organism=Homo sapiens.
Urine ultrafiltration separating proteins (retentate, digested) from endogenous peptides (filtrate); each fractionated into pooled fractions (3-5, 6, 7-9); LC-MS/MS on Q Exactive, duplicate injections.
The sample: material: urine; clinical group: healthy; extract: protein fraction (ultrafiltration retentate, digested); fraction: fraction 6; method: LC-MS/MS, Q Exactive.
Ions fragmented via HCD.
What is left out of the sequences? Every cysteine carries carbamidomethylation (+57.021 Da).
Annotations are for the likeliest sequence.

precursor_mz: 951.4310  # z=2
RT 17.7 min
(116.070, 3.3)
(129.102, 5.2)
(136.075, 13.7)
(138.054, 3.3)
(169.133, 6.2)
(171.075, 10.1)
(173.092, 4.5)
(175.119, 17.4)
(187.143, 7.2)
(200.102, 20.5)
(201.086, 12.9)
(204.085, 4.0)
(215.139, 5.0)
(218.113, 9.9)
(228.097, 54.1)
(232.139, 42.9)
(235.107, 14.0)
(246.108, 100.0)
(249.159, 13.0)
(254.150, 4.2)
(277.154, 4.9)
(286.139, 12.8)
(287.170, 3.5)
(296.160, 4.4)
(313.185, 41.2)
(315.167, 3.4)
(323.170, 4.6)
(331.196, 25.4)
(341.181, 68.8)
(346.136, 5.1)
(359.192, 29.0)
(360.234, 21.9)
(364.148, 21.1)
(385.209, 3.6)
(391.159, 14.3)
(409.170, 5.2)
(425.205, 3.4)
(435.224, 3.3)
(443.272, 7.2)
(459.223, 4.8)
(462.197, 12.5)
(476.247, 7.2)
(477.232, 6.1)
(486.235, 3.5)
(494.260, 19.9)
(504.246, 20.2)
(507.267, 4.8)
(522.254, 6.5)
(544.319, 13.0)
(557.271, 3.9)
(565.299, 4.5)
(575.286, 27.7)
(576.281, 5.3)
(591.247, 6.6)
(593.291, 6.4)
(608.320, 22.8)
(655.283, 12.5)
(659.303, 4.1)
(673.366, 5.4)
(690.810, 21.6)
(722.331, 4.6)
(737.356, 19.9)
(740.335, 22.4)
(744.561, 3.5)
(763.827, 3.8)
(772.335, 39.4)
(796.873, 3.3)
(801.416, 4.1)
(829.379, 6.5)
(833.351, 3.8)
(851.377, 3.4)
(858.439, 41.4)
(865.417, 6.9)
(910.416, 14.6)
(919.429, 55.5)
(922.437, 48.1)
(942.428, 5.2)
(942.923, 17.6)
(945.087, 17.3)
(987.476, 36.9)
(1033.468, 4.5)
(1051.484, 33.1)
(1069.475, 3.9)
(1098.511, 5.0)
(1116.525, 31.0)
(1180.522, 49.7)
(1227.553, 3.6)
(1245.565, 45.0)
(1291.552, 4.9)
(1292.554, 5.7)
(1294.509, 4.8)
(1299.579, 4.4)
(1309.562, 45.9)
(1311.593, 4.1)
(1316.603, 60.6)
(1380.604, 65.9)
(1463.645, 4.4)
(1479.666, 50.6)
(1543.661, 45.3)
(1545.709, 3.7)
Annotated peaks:
* 175.119 = y1
* 232.139 = y2
* 360.234 = y3
* 507.267 = y4
* 608.320 = y5
* 737.356 = y6
* 865.417 = y7
* 922.437 = y8
* 1051.484 = y9
* 1180.522 = y10
* 1309.562 = y11
* 655.283 = y11++
* 1380.604 = y12
* 690.810 = y12++
* 1543.661 = y13
* 772.335 = y13++
* 246.108 = b3
* 359.192 = b4
* 522.254 = b5
* 593.291 = b6
* 722.331 = b7
* 851.377 = b8
* 443.272 = y4-CH4SO
* 544.319 = y5-CH4SO
* 801.416 = y7-CH4SO
* 858.439 = y8-CH4SO
* 987.476 = y9-CH4SO
* 1033.468 = y9-H2O
* 1116.525 = y10-CH4SO
* 1245.565 = y11-CH4SO
* 1291.552 = y11-H2O
* 1316.603 = y12-CH4SO
* 1479.666 = y13-CH4SO
* 740.335 = y13-CH4SO++
* 763.827 = y13-NH3++
* 228.097 = b3-H2O
* 341.181 = b4-H2O
* 504.246 = b5-H2O
* 575.286 = b6-H2O
* 218.113 = a3
* 331.196 = a4
* 494.260 = a5
* 565.299 = a6
* 919.429 = parent-CH4SO++
* 942.428 = parent-H2O++
* 942.923 = parent-NH3++
* 173.092 = AE-CO internal
* 187.143 = TI-CO internal
* 201.086 = AE internal
* 215.139 = TI internal
* 235.107 = YA internal
* 249.159 = IY-CO internal
* 277.154 = IY internal
* 346.136 = YAE-H2O internal
* 364.148 = YAE internal
* 435.224 = GTIY internal
* 477.232 = IYAE internal
* 136.075 = imm. Y
* 1292.554 = y11-H2O iso1
Likeliest peptide: SGTIYAEEEGQETM(ox)KGR, 0.99
Modifications: oxidation on M14
Elemental formula: C77H124N22O32S
Monoisotopic mass: 1900.8473 Da
Bonds covered: 14 of 16
Source protein: CMRF35-like molecule 9 (CD300LG, Q6UXG3)
Position in protein: 62-78
Order not shown by the fragments: S1-T3